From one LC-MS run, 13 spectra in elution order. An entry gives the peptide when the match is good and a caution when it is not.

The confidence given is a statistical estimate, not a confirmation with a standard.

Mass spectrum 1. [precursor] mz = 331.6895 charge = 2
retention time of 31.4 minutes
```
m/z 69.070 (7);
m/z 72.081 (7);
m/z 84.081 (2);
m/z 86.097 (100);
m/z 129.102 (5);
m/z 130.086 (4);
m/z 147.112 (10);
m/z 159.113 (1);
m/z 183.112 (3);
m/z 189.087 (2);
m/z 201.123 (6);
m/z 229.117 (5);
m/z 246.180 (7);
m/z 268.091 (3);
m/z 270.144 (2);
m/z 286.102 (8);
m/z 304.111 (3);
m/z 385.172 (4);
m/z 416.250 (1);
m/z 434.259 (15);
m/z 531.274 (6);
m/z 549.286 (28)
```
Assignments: no ion series assigned
Sequence: not identified

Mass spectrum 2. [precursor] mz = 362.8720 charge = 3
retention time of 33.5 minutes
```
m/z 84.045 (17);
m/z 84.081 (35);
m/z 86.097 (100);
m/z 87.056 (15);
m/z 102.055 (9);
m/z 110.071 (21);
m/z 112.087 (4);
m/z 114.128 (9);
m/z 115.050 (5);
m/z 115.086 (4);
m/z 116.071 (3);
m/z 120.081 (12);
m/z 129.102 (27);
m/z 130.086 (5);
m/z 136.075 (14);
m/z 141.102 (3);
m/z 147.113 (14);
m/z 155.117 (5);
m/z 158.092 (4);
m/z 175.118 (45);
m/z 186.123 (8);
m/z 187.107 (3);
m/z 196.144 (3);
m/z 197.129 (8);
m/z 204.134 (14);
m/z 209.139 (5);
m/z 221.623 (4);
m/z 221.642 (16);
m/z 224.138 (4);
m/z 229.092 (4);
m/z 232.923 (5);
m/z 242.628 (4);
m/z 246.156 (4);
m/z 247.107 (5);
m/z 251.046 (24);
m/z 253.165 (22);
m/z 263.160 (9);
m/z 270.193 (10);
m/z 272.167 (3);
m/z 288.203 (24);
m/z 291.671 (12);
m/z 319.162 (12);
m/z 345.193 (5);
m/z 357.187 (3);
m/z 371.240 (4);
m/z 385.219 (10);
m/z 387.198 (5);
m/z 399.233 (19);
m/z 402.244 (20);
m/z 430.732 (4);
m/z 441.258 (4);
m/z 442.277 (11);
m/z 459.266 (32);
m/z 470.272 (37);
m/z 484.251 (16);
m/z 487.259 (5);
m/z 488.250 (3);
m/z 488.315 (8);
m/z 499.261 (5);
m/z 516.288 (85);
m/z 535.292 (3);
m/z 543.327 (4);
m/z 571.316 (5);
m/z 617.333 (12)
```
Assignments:
  175.118 y1 +R
  288.203 y2 +L
  402.244 y3 +N
  459.266 y4 +G
  516.288 y5 +G
  617.333 y6 +T
  487.259 y9(2+) +REA
  270.193 b2 +IR
  399.233 b3 +E
  470.272 b4 +A
  571.316 b5 +T
  158.092 y1-NH3
  385.219 y3-NH3
  441.258 y4-H2O
  221.623 y4-NH3(2+)
  499.261 y5-NH3
  253.165 b2-NH3
  371.240 a3
  442.277 a4
  543.327 a5
  115.050 int(GG)
  229.092 int(GGN)
  357.187 int(REA)
  84.045 immonium E-H2O
  86.097 immonium L/I
  87.056 immonium N
  102.055 immonium E
  112.087 immonium R-NH3
Sequence: IREATGGNLR
ID confidence: secure, 99%
Alternative assignments: nothing close
Calculated mass: 1085.5942 Da | Bonds covered: 9 of 9 | Source protein: Long-chain-fatty-acid--CoA ligase 4 (FAA4, P47912) | Protein's organism: Saccharomyces cerevisiae | Order not shown by the fragments: none

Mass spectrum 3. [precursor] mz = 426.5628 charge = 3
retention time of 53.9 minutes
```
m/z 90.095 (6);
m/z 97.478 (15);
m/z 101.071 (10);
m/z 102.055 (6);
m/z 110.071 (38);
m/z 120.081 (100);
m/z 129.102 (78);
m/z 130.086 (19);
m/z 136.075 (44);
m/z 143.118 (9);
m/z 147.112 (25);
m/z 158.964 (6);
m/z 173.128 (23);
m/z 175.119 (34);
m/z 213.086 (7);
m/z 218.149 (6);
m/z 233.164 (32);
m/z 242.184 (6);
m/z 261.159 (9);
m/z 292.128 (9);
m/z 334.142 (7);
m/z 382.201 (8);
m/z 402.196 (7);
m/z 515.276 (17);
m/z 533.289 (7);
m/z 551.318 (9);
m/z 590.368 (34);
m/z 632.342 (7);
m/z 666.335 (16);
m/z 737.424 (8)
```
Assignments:
  147.112 y1 +K
  551.318 y4 +YQI
  666.335 y5 +D
  382.201 y6(2+) +P
  242.184 b2 +LK
  515.276 b5 +ASD
  129.102 y1-H2O
  130.086 y1-NH3
  402.196 int(KASD)
  101.071 immonium Q
  136.075 immonium Y
Sequence: LKASDPDYQIK
ID confidence: probable, 95%
Alternative assignments: nothing close
Calculated mass: 1276.6663 Da | Bonds covered: 5 of 10 | Source protein: Superkiller protein 3 (SKI3, P17883) | Protein's organism: Saccharomyces cerevisiae | Order not shown by the fragments: L1-K2, A3-D5, Y8-I10

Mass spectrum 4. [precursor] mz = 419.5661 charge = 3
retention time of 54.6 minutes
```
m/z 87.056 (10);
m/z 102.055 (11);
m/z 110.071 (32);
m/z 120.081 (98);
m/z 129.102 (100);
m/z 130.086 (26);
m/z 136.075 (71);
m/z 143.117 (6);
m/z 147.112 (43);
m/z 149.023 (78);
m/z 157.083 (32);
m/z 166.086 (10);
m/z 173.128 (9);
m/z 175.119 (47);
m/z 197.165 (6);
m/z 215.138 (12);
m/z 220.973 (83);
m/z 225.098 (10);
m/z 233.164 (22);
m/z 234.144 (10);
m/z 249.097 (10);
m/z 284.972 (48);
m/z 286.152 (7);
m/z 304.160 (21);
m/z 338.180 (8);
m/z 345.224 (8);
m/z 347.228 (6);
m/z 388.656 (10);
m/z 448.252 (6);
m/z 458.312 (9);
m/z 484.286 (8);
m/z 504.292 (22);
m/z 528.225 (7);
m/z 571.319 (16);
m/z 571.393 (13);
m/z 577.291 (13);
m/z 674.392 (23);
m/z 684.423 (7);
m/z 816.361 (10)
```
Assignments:
  147.112 y1 +K
  234.144 y2 +S
  347.228 y3 +I
  484.286 y4 +H
  571.319 y5 +S
  129.102 y1-H2O
  130.086 y1-NH3
  102.055 immonium E
  110.071 immonium H
Sequence: KIEDSLSHISK
ID confidence: probable, 90%
Alternative assignments: nothing close
Calculated mass: 1255.6772 Da | Bonds covered: 5 of 10 | Source protein: eIF-2-alpha kinase GCN2 (GCN2, P15442) | Protein's organism: Saccharomyces cerevisiae | Order not shown by the fragments: K1-L6

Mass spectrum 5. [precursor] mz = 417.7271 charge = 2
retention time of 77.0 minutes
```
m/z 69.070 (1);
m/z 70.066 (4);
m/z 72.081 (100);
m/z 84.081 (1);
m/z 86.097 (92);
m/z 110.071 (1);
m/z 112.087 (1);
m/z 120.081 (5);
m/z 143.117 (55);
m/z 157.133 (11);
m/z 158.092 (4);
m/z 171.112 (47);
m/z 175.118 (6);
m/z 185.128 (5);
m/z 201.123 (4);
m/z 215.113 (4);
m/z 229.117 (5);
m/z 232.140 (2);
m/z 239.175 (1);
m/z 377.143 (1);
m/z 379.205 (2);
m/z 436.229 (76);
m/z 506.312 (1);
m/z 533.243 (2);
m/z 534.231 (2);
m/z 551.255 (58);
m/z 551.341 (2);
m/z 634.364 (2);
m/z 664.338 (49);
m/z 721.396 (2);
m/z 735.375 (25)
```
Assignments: no ion series assigned
Sequence: unknown

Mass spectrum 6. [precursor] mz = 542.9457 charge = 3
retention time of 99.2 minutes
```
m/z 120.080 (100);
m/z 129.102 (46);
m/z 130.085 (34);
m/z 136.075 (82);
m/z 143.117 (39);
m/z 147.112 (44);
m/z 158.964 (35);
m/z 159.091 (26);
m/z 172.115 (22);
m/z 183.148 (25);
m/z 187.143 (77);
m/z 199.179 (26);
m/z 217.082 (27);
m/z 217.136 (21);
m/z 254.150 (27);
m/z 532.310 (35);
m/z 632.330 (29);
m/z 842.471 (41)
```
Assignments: no ion series assigned
Sequence: not identified

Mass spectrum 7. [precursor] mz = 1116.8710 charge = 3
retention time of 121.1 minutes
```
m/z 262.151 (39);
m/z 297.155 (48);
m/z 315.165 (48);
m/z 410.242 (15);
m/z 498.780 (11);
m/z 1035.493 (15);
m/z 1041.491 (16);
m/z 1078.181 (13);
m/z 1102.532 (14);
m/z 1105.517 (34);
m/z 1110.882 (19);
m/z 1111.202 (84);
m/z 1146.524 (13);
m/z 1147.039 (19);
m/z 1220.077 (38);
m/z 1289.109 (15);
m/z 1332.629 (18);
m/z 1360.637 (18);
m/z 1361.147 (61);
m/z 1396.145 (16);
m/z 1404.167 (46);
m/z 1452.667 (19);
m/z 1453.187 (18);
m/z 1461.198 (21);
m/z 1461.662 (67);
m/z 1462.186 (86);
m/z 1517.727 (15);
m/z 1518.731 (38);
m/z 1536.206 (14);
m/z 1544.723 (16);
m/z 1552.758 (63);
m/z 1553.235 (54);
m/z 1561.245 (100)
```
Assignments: no ion series assigned
Sequence: unassigned

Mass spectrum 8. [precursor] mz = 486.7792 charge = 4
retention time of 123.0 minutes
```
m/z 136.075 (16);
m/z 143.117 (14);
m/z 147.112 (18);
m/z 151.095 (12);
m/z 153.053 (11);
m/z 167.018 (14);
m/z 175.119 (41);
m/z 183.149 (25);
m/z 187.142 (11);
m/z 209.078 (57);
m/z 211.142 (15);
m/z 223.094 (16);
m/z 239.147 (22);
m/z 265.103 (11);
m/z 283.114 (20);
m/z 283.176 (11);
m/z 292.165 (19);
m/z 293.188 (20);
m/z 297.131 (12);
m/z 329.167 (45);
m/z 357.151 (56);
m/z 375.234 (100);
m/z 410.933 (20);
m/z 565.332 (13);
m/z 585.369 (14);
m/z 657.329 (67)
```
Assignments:
  175.119 y1 +R
  375.234 y3 +LS
  585.369 y5 +PI
  293.188 y5(2+)
  292.165 b2 +YK
  136.075 immonium Y
Sequence: YKDIKPEPLAFGPILSR
ID confidence: favoured, 75%
Alternative assignments: nothing close

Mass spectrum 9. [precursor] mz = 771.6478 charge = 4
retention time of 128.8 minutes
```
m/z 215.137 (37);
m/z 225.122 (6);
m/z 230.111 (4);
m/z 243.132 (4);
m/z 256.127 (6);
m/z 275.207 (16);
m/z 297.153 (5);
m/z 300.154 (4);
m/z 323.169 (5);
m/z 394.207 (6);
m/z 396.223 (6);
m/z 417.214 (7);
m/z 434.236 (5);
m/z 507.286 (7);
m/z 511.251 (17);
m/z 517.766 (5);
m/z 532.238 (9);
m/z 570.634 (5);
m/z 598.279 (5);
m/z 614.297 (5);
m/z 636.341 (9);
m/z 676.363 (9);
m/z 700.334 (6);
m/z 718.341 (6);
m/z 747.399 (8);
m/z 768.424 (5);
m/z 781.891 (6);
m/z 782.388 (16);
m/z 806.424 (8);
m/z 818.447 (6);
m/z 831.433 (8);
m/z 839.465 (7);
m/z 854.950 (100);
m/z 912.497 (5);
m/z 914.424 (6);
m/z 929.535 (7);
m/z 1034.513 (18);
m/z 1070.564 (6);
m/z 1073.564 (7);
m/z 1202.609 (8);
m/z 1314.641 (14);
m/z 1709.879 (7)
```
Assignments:
  275.207 y2 +KK
  768.424 y6
  839.465 y7 +A
  1073.564 y9 +YA
  1202.609 y10 +E
  806.424 y14(2+)
  854.950 y15(2+) +P
  243.132 b2 +EI
  300.154 b3 +G
  718.341 b7
  225.122 b2-H2O
  532.238 b5-H2O
  700.334 b7-H2O
  215.137 a2
  256.127 int(SPA)
  297.153 int(PQA)
  323.169 int(PPQ)
  394.207 int(PPQA)
  396.223 int(PAIN)
  507.286 int(PPQAI)
  511.251 int(PAIND)
Sequence: EIGYSPAINDTTLPPQAIEYAALQHDKK
ID confidence: probable, 90%
Alternative assignments: nothing close
Calculated mass: 3082.5611 Da | Bonds covered: 10 of 27 | Source protein: 1-acyl-sn-glycerol-3-phosphate acyltransferase (SLC1, P33333) | Protein's organism: Saccharomyces cerevisiae | Order not shown by the fragments: E1-I2, Y4-A7, I8-L13, P15-I18, Y20-A21, L23-D26

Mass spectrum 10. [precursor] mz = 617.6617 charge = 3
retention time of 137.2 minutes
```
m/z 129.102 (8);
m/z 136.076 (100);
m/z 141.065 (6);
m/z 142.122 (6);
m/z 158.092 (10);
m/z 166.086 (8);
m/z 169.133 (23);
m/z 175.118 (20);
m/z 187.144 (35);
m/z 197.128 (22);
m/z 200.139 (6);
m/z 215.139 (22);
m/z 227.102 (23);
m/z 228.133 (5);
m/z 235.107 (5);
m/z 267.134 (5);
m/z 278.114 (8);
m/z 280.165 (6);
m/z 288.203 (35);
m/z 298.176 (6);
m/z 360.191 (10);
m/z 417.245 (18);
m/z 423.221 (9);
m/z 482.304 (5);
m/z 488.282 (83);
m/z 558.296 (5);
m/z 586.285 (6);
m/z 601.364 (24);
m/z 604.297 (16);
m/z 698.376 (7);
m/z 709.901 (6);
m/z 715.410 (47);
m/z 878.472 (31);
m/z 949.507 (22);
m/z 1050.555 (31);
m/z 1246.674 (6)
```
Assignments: no ion series assigned
Sequence: none found

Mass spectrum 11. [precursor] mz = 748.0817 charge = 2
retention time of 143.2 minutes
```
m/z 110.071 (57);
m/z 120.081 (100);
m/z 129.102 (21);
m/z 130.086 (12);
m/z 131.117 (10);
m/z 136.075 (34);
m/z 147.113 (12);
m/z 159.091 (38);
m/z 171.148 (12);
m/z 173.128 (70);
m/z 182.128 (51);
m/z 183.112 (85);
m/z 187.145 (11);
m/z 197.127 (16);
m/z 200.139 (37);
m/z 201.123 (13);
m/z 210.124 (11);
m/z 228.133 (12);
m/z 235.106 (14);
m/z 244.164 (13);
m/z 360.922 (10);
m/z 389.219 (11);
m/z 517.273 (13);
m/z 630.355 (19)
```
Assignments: no ion series assigned
Sequence: no reliable match

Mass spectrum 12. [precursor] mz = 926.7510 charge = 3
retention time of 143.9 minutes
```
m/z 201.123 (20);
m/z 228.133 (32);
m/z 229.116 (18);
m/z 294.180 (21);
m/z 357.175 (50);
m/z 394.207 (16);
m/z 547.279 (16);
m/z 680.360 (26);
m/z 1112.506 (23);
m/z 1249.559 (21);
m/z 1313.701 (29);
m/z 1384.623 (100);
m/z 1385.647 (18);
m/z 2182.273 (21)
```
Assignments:
  294.180 y2 +FK
  680.360 y6
  1112.506 y10
  1249.559 y11 +H
  228.133 b2 +LN
Sequence: LNTTVENWFYNM[+15.9949]HSETDGSELFK
ID confidence: uncertain, 60%
Alternative assignments: nothing close

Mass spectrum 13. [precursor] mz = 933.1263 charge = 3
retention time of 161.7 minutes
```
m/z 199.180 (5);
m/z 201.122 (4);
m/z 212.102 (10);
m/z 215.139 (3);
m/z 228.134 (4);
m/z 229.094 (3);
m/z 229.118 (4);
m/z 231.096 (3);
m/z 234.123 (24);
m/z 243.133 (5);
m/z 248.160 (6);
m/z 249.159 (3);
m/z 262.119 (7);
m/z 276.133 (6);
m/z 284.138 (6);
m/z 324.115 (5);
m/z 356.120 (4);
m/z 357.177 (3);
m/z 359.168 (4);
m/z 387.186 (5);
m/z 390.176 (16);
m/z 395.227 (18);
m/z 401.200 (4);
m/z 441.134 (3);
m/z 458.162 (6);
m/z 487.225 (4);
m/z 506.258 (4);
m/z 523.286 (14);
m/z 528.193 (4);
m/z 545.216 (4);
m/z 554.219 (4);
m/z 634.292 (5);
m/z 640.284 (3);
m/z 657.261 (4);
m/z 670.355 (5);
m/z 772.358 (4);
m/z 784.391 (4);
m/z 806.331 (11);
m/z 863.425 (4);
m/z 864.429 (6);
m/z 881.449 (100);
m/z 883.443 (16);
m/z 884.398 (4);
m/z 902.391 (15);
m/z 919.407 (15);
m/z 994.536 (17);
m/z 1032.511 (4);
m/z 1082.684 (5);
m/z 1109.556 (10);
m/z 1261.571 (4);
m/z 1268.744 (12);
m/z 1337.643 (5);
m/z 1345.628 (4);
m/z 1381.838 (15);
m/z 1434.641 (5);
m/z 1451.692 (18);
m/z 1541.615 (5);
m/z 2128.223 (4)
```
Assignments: no ion series assigned
Sequence: no reliable match

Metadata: Sample from Saccharomyces cerevisiae. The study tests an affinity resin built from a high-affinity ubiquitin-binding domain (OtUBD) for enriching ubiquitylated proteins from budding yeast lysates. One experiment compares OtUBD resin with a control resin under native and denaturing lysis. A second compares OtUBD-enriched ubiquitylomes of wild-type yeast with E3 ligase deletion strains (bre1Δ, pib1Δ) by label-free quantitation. Sample conditions: material: whole cell lysate, affinity pulldown eluate; medium: YPD; time: mid-exponential phase. The proteins had been digested by trypsin. Source instrument: Q Exactive.